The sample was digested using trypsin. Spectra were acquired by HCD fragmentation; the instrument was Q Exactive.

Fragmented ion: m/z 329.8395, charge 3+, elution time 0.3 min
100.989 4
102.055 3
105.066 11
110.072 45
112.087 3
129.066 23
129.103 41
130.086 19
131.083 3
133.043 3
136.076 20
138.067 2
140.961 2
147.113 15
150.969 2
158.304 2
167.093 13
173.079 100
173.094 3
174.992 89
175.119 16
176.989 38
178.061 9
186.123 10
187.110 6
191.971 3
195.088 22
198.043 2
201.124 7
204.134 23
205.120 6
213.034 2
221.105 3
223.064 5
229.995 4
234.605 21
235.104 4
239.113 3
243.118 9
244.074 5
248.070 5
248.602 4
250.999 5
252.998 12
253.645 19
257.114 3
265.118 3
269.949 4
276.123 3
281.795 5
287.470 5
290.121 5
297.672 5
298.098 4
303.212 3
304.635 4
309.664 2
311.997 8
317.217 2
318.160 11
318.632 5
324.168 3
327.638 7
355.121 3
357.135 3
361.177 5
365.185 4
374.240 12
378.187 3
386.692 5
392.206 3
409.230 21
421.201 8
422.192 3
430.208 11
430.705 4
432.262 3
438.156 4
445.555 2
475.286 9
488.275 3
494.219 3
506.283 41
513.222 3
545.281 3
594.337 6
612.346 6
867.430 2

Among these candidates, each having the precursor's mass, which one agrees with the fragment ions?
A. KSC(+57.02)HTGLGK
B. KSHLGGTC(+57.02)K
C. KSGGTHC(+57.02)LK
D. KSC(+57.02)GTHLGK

A; KSC(+57.02)HTGLGK.

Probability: 0.99
What each peak is:
  110.072 imm(H)
  129.103 y1-18
  130.086 y1-17
  133.043 imm(C(cam))
  147.113 y1
  186.123 y2-18
  187.110 y2-17
  204.134 y2
  248.602 b4-17(2+)
  257.114 b4(2+)
  297.672 y6-18(2+)
  317.217 y3
  324.168 p-17(3+)
  327.638 b6-17(2+)
  374.240 y4
  386.692 y7(2+)
  421.201 b8(2+)
  430.208 y8(2+)
  475.286 y5
  513.222 b4
  594.337 y6-18
  612.346 y6